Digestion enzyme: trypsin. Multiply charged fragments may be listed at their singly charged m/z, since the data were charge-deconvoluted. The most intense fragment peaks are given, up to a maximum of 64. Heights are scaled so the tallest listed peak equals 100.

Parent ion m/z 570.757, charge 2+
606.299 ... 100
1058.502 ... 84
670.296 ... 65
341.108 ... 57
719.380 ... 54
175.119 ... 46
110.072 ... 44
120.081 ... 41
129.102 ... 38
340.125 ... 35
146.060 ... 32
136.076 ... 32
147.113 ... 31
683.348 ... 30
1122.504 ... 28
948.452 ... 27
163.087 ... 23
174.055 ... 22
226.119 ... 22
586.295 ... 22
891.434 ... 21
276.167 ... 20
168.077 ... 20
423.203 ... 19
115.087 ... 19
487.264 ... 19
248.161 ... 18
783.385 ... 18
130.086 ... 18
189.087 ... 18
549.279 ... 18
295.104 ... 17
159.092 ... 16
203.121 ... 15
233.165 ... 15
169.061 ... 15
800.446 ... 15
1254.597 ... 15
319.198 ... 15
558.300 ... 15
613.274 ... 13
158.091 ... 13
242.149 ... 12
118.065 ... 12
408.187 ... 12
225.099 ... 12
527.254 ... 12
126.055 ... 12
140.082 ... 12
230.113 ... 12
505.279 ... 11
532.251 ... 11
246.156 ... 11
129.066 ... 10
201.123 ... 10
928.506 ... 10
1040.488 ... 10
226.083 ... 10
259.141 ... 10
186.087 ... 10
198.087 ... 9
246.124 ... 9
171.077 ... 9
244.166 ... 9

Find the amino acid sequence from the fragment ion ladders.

Precursor m/z 570.757 at 2+ works out to 1139.499 Da neutral mass.

Starting from water plus a proton (19.018), the y series reads from the C-terminus:
y1 175.119: +156.101 = R
y2 276.167: +101.048 = T
y3 423.203: +147.036 = M(+15.99)
y4 613.274: +190.071 = W(+3.99)
y5 670.296: +57.022 = G
y6 783.385: +113.089 = L/I
The whole peptide (MH+) lies 357.12 above the last y ion, matching an unassigned stretch

Reading, N- to C-terminus: [357.12]LGW[Trp->Kynurenin]M[Oxidation]TR (unresolved stretches are given as masses). Mass does not tell L from I, so L stands for either.

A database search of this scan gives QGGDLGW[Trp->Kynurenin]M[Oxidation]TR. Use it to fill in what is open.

Gap 357.12 -> QGGD (357.128)
The whole peptide comes to 1139.503 Da, against 1139.499 measured.

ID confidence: probable, 90%
Explained peaks: 606.299 is y5-CH4SO, 670.296 is y5, 341.108 is b4-NH3, 719.380 is y6-CH4SO, 175.119 is y1, 340.125 is b4-H2O, 948.452 is y9-CH4SO, 891.434 is y8-CH4SO, 276.167 is y2, 168.077 is b2-H2O, 423.203 is y3, 783.385 is y6, 549.279 is y4-CH4SO, 159.092 is imm W, 169.061 is b2-NH3, 613.274 is y4, 158.091 is a2, 225.099 is b3-H2O, 226.083 is b3-NH3, 259.141 is y2-NH3, 186.087 is b2